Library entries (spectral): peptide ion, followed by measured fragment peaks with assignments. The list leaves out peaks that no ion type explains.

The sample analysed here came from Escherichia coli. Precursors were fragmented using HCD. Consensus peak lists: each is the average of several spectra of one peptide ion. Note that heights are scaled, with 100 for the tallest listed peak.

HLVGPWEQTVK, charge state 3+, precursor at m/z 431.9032
101.071 12 Q immonium
102.055 32 E immonium
110.072 93 H immonium
129.102 37 y1-H2O
130.086 27 y1-NH3
147.113 57 y1
159.092 89 W immonium
223.155 47 a2
246.181 13 y2
251.150 34 b2
254.150 6 int. VGP
332.209 14 b3-H2O
341.145 19 int. EQT-H2O
347.229 19 y3
350.219 9 b3
359.156 8 int. EQT
407.240 100 b4
457.277 10 y4-H2O
458.259 15 y4-NH3
475.287 16 y4
504.288 14 b5
586.319 17 y5-H2O
604.330 40 y5
662.385 19 a6
690.369 11 b6
790.409 16 y6
Conf.: confident, 99%

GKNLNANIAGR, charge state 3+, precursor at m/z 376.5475
84.081 39 K-NH3 immonium
86.097 100 L/I immonium
87.055 19 N immonium
101.107 2 K immonium
112.087 9 R-NH3 immonium
157.108 2 y1-H2O
158.092 26 y1-NH3
169.097 5 b2-NH3
175.119 44 y1
186.123 12 b2
215.114 12 y2-NH3
232.140 34 y2
255.145 2 b5-H2O++
282.153 3 b3-H2O
283.140 4 b3-NH3
286.151 6 y3-NH3
300.166 4 b3
303.177 55 y3
342.177 2 int. NLN
385.256 2 a4
413.251 3 b4
416.261 16 y4
510.268 4 b5-NH3
513.277 5 y5-NH3
530.303 6 y5
584.316 2 y6-NH3
598.329 2 b6
712.372 2 b7
Conf.: confident, 99%

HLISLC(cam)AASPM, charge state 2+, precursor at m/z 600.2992
133.043 6 C(cam) immonium
150.058 4 y1
223.155 9 a2
247.111 100 y2
251.151 19 b2
334.142 8 y3
346.224 12 b3-H2O
362.695 2 b6++
364.235 9 b3
433.254 6 b4-H2O
451.265 6 b4
536.358 3 a5
546.341 5 b5-H2O
564.350 8 b5
724.377 7 b6
767.425 2 a7
795.412 7 b7
838.466 2 a8
866.464 7 b8
935.473 6 b9-H2O
953.498 6 b9
954.514 4 b9 13C
Conf.: confident, 99%